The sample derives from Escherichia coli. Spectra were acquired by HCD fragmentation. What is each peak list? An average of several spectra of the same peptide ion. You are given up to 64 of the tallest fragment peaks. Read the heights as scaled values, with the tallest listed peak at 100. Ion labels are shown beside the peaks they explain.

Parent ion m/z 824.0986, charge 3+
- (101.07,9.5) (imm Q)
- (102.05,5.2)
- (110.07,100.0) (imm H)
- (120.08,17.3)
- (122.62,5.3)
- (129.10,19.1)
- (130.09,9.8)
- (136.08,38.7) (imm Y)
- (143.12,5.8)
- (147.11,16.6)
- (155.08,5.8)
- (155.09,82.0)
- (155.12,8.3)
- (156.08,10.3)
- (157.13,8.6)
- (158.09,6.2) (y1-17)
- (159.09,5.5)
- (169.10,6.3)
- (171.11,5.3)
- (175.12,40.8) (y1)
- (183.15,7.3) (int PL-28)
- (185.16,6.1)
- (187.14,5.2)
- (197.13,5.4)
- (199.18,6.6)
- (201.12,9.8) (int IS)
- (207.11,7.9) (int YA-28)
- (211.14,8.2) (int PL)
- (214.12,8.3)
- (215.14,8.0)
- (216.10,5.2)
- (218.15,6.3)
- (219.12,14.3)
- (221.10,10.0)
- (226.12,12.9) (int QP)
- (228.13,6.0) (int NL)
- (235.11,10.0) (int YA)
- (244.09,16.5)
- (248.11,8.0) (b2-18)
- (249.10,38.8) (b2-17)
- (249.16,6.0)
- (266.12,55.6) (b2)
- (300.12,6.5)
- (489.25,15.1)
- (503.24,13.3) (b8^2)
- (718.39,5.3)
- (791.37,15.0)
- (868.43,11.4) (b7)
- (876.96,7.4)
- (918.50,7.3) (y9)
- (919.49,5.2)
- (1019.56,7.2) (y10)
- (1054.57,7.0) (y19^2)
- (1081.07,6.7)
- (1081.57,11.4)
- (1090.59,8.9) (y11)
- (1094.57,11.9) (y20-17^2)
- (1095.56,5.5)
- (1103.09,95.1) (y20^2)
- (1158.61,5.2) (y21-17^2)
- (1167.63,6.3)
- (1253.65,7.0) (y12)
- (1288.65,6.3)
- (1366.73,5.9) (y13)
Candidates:
* HQPLLEQHVLYATGTTGNLISR, carrying a sodium ion in place of a proton (+21.982 Da) at an undetermined site	highly likely, 90%
Protein: Methylglyoxal synthase (mgsA, P0A731)